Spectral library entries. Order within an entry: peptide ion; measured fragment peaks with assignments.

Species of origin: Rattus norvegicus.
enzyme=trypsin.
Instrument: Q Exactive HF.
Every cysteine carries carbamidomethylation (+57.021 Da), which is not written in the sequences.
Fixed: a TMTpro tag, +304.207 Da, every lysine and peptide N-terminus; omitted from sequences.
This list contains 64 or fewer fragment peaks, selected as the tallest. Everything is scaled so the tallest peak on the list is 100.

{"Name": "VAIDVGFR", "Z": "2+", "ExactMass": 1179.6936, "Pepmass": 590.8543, "mz_array": [1023.5749,1019.5621,478.2768,1180.6997,1612.9717,1608.9584,703.4306,451.3195,1049.5707,120.0807,175.1187,719.4255,1005.5476,305.2142,230.1700,1163.6625,1206.7003,110.0711,1046.5638,233.1801,404.2827,1158.6469,1002.5378,564.4036,777.4245,475.3193,392.2462,859.5196,798.5049,815.4726,1134.6616,323.2247,440.2823,362.1818,158.0922,548.3721,1108.6497,863.4608,812.4634,832.5104,1059.6320,957.5510,505.3296,388.2883,1178.7056,630.3778,648.3885,867.4870,1465.8906,711.4725,1319.7816,461.2504,951.5355,434.2556,802.4979,588.4068,305.1605,1222.7340,376.2876,948.5267,379.2090,1105.6436,232.1768,862.4578], "intensity_array": [100,92,63,59,44,34,33,26,22,19,16,15,14,14,12,12,12,11,10,10,9,9,9,8,8,8,8,7,7,7,7,6,6,6,5,5,5,5,5,5,5,5,5,5,5,5,5,5,5,4,4,4,4,4,4,4,4,4,4,4,4,4,3,3], "label": ["","","y(4)","precursor","","","b(4)","","","imm F","y(1)","","","tag ion","","","","","","","b(1)","","","","y(7)","b(2)","","b(6)","","","","","","y(3)-NH3","y(1)-NH3","","","","","","","","","","","","","","","","","y(4)-NH3","","","b(5)","b(3)","y(2)-NH3","","a(1)","","y(3)","","",""]}
Estimated confidence: 99%

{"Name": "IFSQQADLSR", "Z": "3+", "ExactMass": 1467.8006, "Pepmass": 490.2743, "mz_array": [418.2985,120.0807,565.3669,561.2989,375.2346,689.3575,634.3884,390.3036,652.3986,451.3198,305.2144,672.3305,175.1189,881.4687,800.3898,249.1557,538.3508,780.4575,262.1511,671.3474,783.3624,216.0978,609.3889,762.4462,245.1242,497.3044,653.3582,522.3568,542.3260,201.1233,136.0756,537.3725,669.4254,240.0978,230.1701,158.0923,195.6553,717.4100,110.0712,752.4637,217.0966,624.4037,869.4055,377.2558,339.1667,799.4043,358.2095,548.3419,817.4147,155.0814,766.4440,198.0873,326.2113,904.4462,782.3800,233.1802,323.2250,473.2333,181.0971,852.3881,181.0606,440.2834,357.2247,887.4198], "intensity_array": [100,58,51,41,34,29,23,22,19,18,16,15,14,14,12,11,10,10,9,8,8,7,7,7,7,6,6,6,5,5,5,5,4,4,4,4,4,4,4,4,4,4,3,3,3,3,3,3,3,3,3,2,2,2,2,2,2,2,2,2,2,2,2,2], "label": ["b(1)","imm F","b(2)","y(5)","y(3)","y(6)","b(3)-H2O","a(1)","b(3)","","tag ion","y(6)-NH3","y(1)","","y(7)-NH3","","","b(4)","y(2)","y(6)-H2O","","int(SQ)","","b(4)-H2O","y(2)-NH3","","","","","int(LS)","","a(2)","","","","y(1)-NH3","","","","a(4)","","a(3)","","","","y(7)-H2O","y(3)-NH3","","y(7)","","","int(SQ-H2O)","","y(8)","","","","y(4)-NH3","","","","","y(3)-H2O","y(8)-NH3"]}
Estimated confidence: 99%

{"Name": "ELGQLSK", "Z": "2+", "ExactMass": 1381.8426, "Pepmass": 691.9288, "mz_array": [1158.6681,1221.7087,1225.7222,1382.8503,1316.7977,451.3200,305.2145,390.3039,732.4196,659.9048,418.2984,230.1701,434.2568,233.1802,761.4117,508.3414,110.0712,845.5051,899.5063,323.2251,1204.6805,538.3519,836.5155,1086.6351,621.4273,949.6019,686.4236,648.3275,388.2881,932.5323,1140.6542,875.4974,651.4362,232.1769,547.3408,1208.6938,420.2416,599.3917,1077.6384,874.4949,898.5046,1150.6783,604.3627,1153.6875,1012.5942,1206.7012,179.1696,501.3364,542.3084,1283.6959,1261.7457,1187.6753,748.4523,683.4101,946.5490,276.2168,704.4249,1220.6835,1230.7645,815.4692,963.5991,682.9221,734.5123,348.2569], "intensity_array": [100,64,63,60,35,24,20,19,19,18,16,16,13,13,12,11,10,10,10,9,9,9,9,8,8,8,7,7,7,6,6,6,6,6,6,5,5,5,5,5,4,4,4,4,4,4,3,3,3,3,3,3,3,3,3,3,3,3,3,3,2,2,2,2], "label": ["","","","precursor","","y(1)","tag ion","","b(4)","","","","b(1)","","","","","b(5)","","","","y(2)","y(5)","","","y(6)","","","","b(6)","","","y(3)","","b(2)","","","","","","","","b(3)","","","","","","","","","","","precursor-NH3(2+)","","","a(4)","","","","","precursor-H2O(2+)","",""]}
Estimated confidence: 99%